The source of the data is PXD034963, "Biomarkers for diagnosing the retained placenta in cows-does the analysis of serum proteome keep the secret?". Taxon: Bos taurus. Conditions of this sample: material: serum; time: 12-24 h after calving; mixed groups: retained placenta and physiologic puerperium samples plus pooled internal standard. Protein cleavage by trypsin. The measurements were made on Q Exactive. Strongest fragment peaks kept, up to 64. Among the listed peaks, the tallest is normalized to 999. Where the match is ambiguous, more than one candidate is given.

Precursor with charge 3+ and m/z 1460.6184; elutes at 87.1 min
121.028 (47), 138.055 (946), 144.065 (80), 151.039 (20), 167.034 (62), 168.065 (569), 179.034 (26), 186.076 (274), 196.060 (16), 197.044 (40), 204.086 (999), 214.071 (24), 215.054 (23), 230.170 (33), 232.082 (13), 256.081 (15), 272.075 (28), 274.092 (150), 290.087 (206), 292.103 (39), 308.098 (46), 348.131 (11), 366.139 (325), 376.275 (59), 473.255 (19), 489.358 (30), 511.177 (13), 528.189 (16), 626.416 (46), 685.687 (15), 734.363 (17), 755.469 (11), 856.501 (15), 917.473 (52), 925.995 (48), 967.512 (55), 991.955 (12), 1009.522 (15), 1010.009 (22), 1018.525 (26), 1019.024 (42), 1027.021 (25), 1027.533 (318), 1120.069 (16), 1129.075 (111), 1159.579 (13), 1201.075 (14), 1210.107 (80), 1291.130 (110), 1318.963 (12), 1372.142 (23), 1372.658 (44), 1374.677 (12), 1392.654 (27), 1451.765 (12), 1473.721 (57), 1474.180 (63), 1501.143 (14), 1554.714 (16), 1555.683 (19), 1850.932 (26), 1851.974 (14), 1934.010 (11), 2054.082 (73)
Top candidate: [+229.1629]-NENFN[+2527.8577]FTEHLK[+229.1629] as its M+1 isotope (0.90)
Elemental formula: C173[13C]8H282N26[15N]2O95 | Theoretical neutral mass: 4377.8305 Da | Matched intensity: 81% | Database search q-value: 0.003 | Source protein: Haptoglobin (HP, Q2TBU0) | Protein positions: 282-292 | Order taken from the database: N1-E2, N3-F4, N5-F6, T7-E8
Interpreted peaks:
376.275 → y1+
489.358 → y2+
626.416 → y3+
856.501 → y5+
473.255 → b2+
734.363 → b4+
138.055 → ox HexNAc fragment
144.065 → ox HexNAc fragment
168.065 → ox HexNAc-2H2O
186.076 → ox HexNAc-H2O
204.086 → ox HexNAc
274.092 → ox NeuAc-H2O
290.087 → ox NeuGc-H2O
292.103 → ox NeuAc
308.098 → ox NeuGc
366.139 → ox HexHexNAc
528.189 → ox Hex2HexNAc
925.995 → Y0++
1027.533 → Y1++
1129.075 → Y2++
1210.107 → Y3++
1291.130 → Y4++
1372.142 → Y5++
230.170 → cleaved tag